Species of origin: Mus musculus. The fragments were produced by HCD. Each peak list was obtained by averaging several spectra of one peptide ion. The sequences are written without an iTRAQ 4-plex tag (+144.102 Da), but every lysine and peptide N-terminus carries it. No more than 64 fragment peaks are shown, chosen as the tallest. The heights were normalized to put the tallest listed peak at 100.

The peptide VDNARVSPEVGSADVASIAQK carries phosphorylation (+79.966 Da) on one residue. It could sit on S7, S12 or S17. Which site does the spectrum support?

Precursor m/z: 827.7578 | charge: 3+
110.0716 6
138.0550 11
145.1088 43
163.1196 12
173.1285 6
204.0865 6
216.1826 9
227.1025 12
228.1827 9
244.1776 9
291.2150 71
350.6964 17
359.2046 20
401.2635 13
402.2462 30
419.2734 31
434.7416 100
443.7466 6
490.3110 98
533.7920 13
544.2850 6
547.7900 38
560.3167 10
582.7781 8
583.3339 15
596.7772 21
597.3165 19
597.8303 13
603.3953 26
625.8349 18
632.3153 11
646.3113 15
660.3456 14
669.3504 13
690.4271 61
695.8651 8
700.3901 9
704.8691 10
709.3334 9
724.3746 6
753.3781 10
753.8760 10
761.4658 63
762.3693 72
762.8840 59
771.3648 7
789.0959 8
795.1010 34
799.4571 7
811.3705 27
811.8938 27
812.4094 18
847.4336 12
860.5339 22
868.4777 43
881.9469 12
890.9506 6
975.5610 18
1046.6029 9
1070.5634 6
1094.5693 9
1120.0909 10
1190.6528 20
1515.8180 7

Site assignment: S7 (VDNARVS[Phospho]PEVGSADVASIAQK). b9^2 at 596.7772, b10^2 at 646.3113 and y11 at 1190.6528 will fit S7 but will not fit S12. Agreement with y5 at 690.4271, y6 at 761.4658 and b14^2 at 811.3705 is found for S7 but not for S17.

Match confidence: confident
Fragment assignments:
- b7-H3PO4^2, 434.74
- y3, 490.31
- y1, 291.22
- y6, 761.47
- y5, 690.43
- b7-H3PO4, 868.48
- tag ion, 145.11
- b9-H3PO4^2, 547.79
- p-H3PO4^3, 795.10
- y2, 419.27
- y2-NH3, 402.25
- b14^2, 811.37
- y4, 603.40
- y7, 860.53
- b9^2, 596.78
- b2, 359.20
- y11, 1190.65
- b11-H3PO4^2, 625.83
- y8, 975.56
- b5^2, 350.70
- b10^2, 646.31
- y2-H2O, 401.26
- b12-H3PO4^2, 669.35
- internal PE, 227.10
- b16-H3PO4^2, 847.43
- b13-H3PO4^2, 704.87
- b5, 700.39
- b12-H2O^2, 709.33
- b9-H3PO4, 1094.57
- b1, 244.18
- y9, 1046.60
- a1, 216.18
- b6, 799.46
- y14, 1515.82
- y20-H3PO4^2, 1070.56
- b17-H3PO4^2, 890.95
- b4, 544.29